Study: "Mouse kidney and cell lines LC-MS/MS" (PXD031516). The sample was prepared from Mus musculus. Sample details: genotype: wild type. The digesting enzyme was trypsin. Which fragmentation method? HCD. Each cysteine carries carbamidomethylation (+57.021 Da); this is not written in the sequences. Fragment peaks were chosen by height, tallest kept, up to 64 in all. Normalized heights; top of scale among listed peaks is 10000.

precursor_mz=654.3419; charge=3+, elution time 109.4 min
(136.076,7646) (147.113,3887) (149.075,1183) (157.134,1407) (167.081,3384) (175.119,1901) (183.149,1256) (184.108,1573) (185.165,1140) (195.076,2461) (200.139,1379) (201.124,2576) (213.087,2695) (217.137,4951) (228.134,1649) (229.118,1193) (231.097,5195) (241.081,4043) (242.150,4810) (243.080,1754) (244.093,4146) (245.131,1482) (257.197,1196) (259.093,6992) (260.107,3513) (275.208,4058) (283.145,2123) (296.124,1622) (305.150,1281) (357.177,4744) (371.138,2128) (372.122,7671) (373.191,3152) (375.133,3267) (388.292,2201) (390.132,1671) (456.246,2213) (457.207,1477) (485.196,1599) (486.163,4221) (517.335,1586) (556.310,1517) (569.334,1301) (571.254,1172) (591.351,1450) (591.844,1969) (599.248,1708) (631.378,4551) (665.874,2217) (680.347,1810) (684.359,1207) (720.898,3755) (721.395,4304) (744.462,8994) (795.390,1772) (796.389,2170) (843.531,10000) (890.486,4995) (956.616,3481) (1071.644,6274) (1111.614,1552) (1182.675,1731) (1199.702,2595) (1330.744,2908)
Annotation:
147.113 y1
275.208 y2
388.292 y3
517.335 y4
631.378 y5
744.462 y6
843.531 y7
956.616 y8
1071.644 y9
1199.702 y10
1330.744 y11
665.874 y11++
259.093 b2
390.132 b3
257.197 y2-H2O
1182.675 y10-NH3
591.351 y10-H2O++
591.844 y10-NH3++
720.898 y12-H2O++
721.395 y12-NH3++
241.081 b2-H2O
372.122 b3-H2O
231.097 a2
200.139 int. LN-CO
201.124 int. DI-CO
217.137 int. ML-CO
228.134 int. LN
229.118 int. DI
242.150 int. LQ
244.093 int. QD
245.131 int. ML
260.107 int. QM
357.177 int. QDI
373.191 int. MLQ
375.133 int. MQD
456.246 int. QDIV
Candidate peptides:
1. EEMLQMQDIVLNEIKK (confidence 0.99)
Mods: none
Calculated monoisotopic mass: 1960.0009 Da
Error: +1.5 ppm
Bonds covered: 13 of 15
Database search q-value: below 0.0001
Species: Mus musculus
Observed mass: 1960.004 Da
Stretches of unproven order: L4-Q5